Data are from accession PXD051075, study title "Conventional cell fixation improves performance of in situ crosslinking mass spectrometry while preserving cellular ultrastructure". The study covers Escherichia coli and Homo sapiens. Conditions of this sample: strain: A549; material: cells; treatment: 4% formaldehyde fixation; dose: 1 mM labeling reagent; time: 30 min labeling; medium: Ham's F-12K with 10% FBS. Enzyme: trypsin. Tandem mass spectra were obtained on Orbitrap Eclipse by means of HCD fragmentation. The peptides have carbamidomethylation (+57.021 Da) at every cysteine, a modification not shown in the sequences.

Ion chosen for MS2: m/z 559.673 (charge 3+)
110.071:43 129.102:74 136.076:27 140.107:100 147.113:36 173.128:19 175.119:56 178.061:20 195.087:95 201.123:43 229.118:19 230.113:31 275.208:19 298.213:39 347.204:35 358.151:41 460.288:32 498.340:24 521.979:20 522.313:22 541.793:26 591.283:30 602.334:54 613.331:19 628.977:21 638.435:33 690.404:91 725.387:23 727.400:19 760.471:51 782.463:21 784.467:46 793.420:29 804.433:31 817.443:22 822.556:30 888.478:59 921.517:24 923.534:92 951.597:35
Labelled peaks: y13++ = 690.404; y1-H2O+ = 129.102; immonium H = 110.071; b2+ = 298.213; y1+ = 147.113; y8+ = 951.597; y5+ = 638.435; y7+ = 822.556; y14+++ isotope = 522.313; y14++ = 782.463; y14+++ = 521.979; y2+ = 275.208; b6+ = 613.331
ID: LK(prop)GSGNLEAIHIIKK - 0.90
PTMs: propionylation on K2
Molecular formula: C76H133N21O21
Calculated monoisotopic mass: 1675.9985 Da
Bonds covered: 8 of 14
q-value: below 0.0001
From protein: T-complex protein 1 subunit beta (CCT2, P78371)